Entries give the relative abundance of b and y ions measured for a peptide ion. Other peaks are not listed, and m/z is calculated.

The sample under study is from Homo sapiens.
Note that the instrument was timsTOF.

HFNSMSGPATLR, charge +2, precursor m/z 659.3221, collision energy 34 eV
919.467: 100 <y9>, 285.135: 54 <b2>, 557.341: 39 <y5>, 1033.510: 38 <y10>, 761.304: 37 <b7>, 701.394: 28 <y7>, 614.362: 26 <y6>, 1180.578: 24 <y11>,
399.178: 23 <b3>, 617.250: 22 <b5>, 486.210: 18 <b4>, 832.435: 14 <y8>, 929.393: 13 <b9>, 460.288: 13 <y4>, 704.282: 11 <b6>, 1030.441: 9 <b10>

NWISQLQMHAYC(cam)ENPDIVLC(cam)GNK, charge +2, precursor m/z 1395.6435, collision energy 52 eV
591.292: 100 <y5>, 1138.546: 43 <b9>, 301.130: 38 <b2>, 690.360: 36 <y6>, 1209.583: 35 <b10>

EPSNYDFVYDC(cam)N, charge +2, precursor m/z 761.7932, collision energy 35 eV
1115.468: 100 <b9>, 591.241: 74 <b5>, 571.182: 64 <y4>, 670.250: 58 <y5>, 1095.409: 58 <y8>, 706.268: 55 <b6>, 293.091: 52 <y2>, 952.405: 44 <b8>,
1230.495: 44 <b10>, 408.118: 39 <y3>, 853.336: 39 <b7>, 1390.526: 34 <b11>, 817.319: 22 <y6>

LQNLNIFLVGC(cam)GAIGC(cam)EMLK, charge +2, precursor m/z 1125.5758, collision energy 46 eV
737.332: 100 <y6>, 391.237: 86 <y3>, 242.150: 81 <b2>, 843.472: 73 <b7>, 1112.646: 70 <b10>, 956.556: 66 <b8>, 356.193: 65 <b3>, 921.453: 61 <y8>,
1055.625: 61 <b9>, 583.320: 55 <b5>, 1294.595: 55 <y12>, 1195.527: 50 <y11>, 469.277: 50 <b4>, 696.404: 50 <b6>, 1329.698: 48 <b12>, 520.280: 44 <y4>,
1400.735: 44 <b13>, 850.416: 37 <y7>, 1138.505: 36 <y10>, 978.475: 35 <y9>, 1554.748: 29 <y14>, 680.311: 27 <y5>, 1272.677: 27 <b11>

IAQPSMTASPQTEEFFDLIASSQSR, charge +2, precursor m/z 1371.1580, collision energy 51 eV
887.429: 100 <b9>, 635.311: 74 <y6>, 564.274: 67 <y5>, 729.360: 63 <b7>, 477.242: 48 <y4>, 748.395: 48 <y7>, 628.312: 37 <b6>

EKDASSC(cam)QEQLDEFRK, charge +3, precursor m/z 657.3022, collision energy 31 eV
763.849: 100 <y12(2+)>, 807.436: 92 <y6>, 468.251: 92 <y7(2+)>, 799.367: 85 <y13(2+)>, 531.241: 83 <b5>, 373.172: 61 <b3>, 856.881: 61 <y14(2+)>, 694.352: 50 <y5>,
1064.537: 49 <y8>, 778.304: 43 <b7>, 579.325: 38 <y4>, 444.209: 37 <b4>, 258.145: 32 <b2>, 935.495: 29 <y7>

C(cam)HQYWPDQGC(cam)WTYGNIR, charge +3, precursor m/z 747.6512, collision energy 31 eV
775.298: 100 <b5>, 723.378: 99 <y6>, 455.233: 61 <y7(2+)>, 733.828: 54 <y12(2+)>, 622.331: 47 <y5>, 586.733: 39 <b9(2+)>, 535.248: 39 <y8(2+)>, 558.222: 39 <b8(2+)>,
826.867: 38 <y13(2+)>, 589.219: 34 <b4>, 666.748: 32 <b10(2+)>, 1069.488: 32 <y8>, 909.458: 31 <y7>, 891.843: 30 <b13(2+)>, 627.788: 28 <y10(2+)>, 1254.568: 27 <y10>,
459.267: 23 <y4>, 810.311: 21 <b12(2+)>, 288.203: 21 <y2>, 685.301: 20 <y11(2+)>, 987.378: 19 <b7>, 402.246: 18 <y3>, 298.097: 17 <b2>, 426.155: 17 <b3>,
1126.510: 17 <y9>, 1172.458: 17 <b9>, 1115.436: 14 <b8>, 1332.488: 13 <b10>

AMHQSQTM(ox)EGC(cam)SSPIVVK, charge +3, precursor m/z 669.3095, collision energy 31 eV
559.224: 100 <b10(2+)>, 774.797: 64 <b14(2+)>, 902.422: 61 <y16(2+)>, 530.713: 59 <b9(2+)>, 642.419: 49 <y6>, 931.376: 48 <b8>, 611.794: 40 <y11(2+)>, 729.451: 40 <y7>,
784.341: 40 <b7>, 555.386: 37 <y5>, 683.293: 30 <b6>, 1060.419: 27 <b9>, 555.234: 24 <b5>, 1451.535: 22 <b13>, 889.481: 19 <y8>, 1075.545: 17 <y10>,
1117.440: 17 <b10>

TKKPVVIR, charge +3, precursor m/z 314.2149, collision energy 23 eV
583.393: 100 <y5>, 486.340: 58 <y4>, 288.203: 54 <y2>, 230.150: 51 <b2>, 554.366: 51 <b5>, 292.200: 45 <y5(2+)>, 387.271: 40 <y3>, 711.488: 26 <y6>

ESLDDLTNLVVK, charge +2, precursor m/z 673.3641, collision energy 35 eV
673.424: 100 <y6>, 786.508: 73 <y7>, 560.220: 29 <b5>, 1129.646: 24 <y10>, 458.334: 23 <y4>, 246.181: 21 <y2>, 572.377: 21 <y5>, 901.535: 21 <y8>,
774.352: 20 <b7>, 1001.479: 19 <b9>, 330.166: 18 <b3>, 345.250: 16 <y3>, 888.395: 16 <b8>, 445.193: 14 <b4>, 217.082: 13 <b2>, 1016.562: 13 <y9>,
673.304: 11 <b6>, 1216.678: 11 <y11>

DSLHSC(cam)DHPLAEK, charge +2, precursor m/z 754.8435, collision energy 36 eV
276.155: 100 <y2>, 700.272: 91 <b6>, 809.415: 71 <y7>, 1193.537: 67 <y10>, 347.193: 50 <y3>, 1233.532: 43 <b11>